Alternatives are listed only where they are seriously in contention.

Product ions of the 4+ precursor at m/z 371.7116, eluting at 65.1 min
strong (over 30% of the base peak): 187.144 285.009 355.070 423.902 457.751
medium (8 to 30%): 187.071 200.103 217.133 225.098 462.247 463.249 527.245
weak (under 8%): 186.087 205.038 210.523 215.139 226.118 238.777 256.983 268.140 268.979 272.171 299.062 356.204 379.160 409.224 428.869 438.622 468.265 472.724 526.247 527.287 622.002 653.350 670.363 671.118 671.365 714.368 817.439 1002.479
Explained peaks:
272.17 → y2
670.36 → y7
817.44 → y8
409.22 → y8²⁺
457.75 → y9²⁺
423.90 → y12³⁺
215.14 → b2
468.27 → y4-NH3
653.35 → y7-NH3
527.29 → y10-NH3²⁺
187.14 → a2
186.09 → int GGA
200.10 → int AQ
356.20 → int AQR
Best hit: TIAQRPFGGAGRPR
P(correct): 0.90
Modified residues: none
Elemental formula: C64H106N24O17
Error: +0.3 ppm
Explained intensity: 44%
Bonds covered: 5 of 13
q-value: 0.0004
Organism: Chlorobaculum tepidum
Observed mass: 1482.817 Da
Order not fixed by the main ion series: T1-I2, A3-R5, G8-R12, P13-R14

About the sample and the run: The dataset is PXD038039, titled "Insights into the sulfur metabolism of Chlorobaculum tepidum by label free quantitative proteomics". Source species: Chlorobaculum tepidum TLS. Sample details: material: whole cell lysate; time: 40 hours post incubation. Proteolysis was carried out with trypsin. Dissociation method: HCD.